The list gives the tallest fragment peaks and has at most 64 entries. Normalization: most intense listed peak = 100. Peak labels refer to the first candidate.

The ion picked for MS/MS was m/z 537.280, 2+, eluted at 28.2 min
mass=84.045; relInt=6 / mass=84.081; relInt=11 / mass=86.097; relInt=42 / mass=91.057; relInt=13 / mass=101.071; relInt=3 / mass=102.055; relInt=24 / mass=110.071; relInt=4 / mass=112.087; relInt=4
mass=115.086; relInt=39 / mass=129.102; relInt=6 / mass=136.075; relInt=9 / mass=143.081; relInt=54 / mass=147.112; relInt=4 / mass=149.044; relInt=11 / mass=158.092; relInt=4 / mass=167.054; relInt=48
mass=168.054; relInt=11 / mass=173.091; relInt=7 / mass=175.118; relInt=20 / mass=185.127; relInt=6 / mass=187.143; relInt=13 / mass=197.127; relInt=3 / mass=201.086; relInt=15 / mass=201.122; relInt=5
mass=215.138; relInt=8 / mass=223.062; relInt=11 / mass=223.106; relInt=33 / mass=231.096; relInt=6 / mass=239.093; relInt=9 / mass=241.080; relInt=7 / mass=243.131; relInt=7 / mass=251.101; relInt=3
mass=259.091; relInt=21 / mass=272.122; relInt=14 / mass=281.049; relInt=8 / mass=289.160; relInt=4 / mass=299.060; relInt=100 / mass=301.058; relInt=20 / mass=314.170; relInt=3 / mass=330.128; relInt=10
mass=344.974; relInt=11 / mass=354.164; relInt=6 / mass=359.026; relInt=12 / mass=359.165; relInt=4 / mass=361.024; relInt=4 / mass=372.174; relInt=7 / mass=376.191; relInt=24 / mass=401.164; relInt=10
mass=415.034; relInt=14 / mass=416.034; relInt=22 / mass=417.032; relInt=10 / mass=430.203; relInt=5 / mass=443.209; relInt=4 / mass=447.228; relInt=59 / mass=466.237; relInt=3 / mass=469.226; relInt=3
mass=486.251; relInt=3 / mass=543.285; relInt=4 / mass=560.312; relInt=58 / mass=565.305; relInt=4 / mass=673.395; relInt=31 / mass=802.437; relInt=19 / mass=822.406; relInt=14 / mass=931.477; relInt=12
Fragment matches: y1 (175.118) | y2 (289.160) | y3 (376.191) | y4 (447.228) | y5 (560.312) | y6 (673.395) | y7 (802.437) | y8 (931.477) | b2 (143.081) | b3 (272.122) | b4 (401.164) | y1-NH3 (158.092) | y3-NH3 (359.165) | y4-NH3 (430.203) | y5-NH3 (543.285) | a2 (115.086) | internal-AE-CO (173.091) | internal-LA (185.127) | internal-AE (201.086) | internal-EL-CO (215.138) | internal-EE-CO (231.096) | internal-EE-H2O (241.080) | internal-EL (243.131) | internal-EE (259.091) | internal-AEE (330.128) | internal-EEL-H2O (354.164) | internal-EEL (372.174) | internal-AEEL (443.209) | imm. E-H2O (84.045) | imm. L/I (86.097) | imm. E (102.055) | imm. R-NH3 (112.087)
Putative peptide: AAEELLASNR (confidence 0.99)
Calculated mass: 1072.5513 Da | From protein: Putative Outer membrane efflux protein (NITMOv2_3577, A0A0K2GGL0) | Protein's organism: Nitrospira moscoviensis | Residues whose order the peaks leave open: none

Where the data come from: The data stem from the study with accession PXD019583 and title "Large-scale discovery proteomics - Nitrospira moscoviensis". Sample: Nitrospira moscoviensis. Sample conditions: run type: fraction series; strain: M-1; genome: NZ_CP011801.1; material: cells; medium: NOB mineral salts medium with nitrite; setting: membrane bioreactor, steady state; extract: soluble protein fraction, high pH reversed-phase fractionated; fraction: high pH fraction 2. Digestion was done with trypsin. The instrument was Q Exactive.